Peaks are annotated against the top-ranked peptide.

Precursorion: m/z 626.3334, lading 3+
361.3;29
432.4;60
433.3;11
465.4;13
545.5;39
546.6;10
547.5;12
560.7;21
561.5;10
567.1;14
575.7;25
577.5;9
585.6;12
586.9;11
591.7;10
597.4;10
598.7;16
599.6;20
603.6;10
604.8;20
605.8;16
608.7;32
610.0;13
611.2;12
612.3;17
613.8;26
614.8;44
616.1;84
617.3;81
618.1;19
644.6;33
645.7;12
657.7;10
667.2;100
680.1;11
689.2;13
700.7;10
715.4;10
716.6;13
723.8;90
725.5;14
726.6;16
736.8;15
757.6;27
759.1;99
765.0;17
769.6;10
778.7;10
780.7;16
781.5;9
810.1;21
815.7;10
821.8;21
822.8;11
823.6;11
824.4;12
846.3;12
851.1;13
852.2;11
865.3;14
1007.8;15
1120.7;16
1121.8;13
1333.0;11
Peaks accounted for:
* 361.3 = y3 +EGR
* 432.4 = y4 +A
* 545.5 = y5 +L
* 644.6 = y6 +V
* 757.6 = y7 +I
* 780.7 = y15(2+)
* 465.4 = b3 +W[+31.9898]VF
* 1120.7 = b10
* 667.2 = b12(2+) +IV
* 723.8 = b13(2+) +L
* 759.1 = b14(2+) +A
* 823.6 = b15(2+) +E
* 608.7 = b11-H2O(2+)
* 433.3 = y4 iso1
* 546.6 = y5 iso1
* 645.7 = y6 iso1
* 1121.8 = b10 iso1
Rank 1: W[+31.9898]VFPETGTGIIVLAEGR (65%)
Observed mass: 1875.978 Da

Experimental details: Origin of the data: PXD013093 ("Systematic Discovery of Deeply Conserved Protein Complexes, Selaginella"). The biological material was derived from Selaginella moellendorffii. The sample: run type: fraction series; material: green tissue; extract: native protein extract, size exclusion chromatography; fraction: SEC fraction 20. enzyme=trypsin. Data were collected on Orbitrap Fusion Lumos. Fragments were measured at unit resolution, so match them within 0.5 m/z.